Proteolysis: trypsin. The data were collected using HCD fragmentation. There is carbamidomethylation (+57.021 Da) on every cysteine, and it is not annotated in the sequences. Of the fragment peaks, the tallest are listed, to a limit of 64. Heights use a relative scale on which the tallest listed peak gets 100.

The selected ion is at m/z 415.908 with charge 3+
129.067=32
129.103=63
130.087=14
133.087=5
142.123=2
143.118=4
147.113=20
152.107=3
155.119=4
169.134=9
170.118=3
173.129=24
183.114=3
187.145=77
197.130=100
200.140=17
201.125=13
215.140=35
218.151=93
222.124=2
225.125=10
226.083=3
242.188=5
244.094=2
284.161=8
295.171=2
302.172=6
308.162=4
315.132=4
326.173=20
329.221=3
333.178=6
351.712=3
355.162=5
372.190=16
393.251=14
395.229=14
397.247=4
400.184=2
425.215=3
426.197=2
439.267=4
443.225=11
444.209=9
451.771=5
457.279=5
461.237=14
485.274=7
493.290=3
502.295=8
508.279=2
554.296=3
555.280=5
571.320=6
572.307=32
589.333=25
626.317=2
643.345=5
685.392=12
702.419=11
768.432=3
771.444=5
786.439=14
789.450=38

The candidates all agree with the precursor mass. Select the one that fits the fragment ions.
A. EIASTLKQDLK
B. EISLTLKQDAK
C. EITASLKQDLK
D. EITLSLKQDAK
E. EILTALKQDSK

EITLSLKQDAK (D). Counting the matched b and y ions gives 2 for A, 10 for B, 3 for C, 13 for D and 4 for E.

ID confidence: 0.99
Identified fragments:
y2: 218.151
y1-H2O: 129.103
y7: 789.450
a2: 215.140
y5-NH3: 572.307
y5: 589.333
y1: 147.113
b3-H2O: 326.173
y2-H2O: 200.140
internal-KQD: 372.190
y1-NH3: 130.087
y7++: 395.229
y4: 461.237
y2-NH3: 201.125
y6-NH3: 685.392
y4-H2O: 443.225
y6: 702.419
b2-H2O: 225.125
y4-NH3: 444.209
y9++: 502.295
internal-TLS-H2O: 284.161
internal-LKQD: 485.274
y3: 333.178
y5-H2O: 571.320
internal-TLS: 302.172
y8++: 451.771
internal-LK: 242.188
b8++: 457.279
y7-H2O: 771.444
internal-QDA: 315.132
internal-SLK: 329.221
y9-H2O++: 493.290
y6++: 351.712
internal-QD: 244.094
y5++: 295.171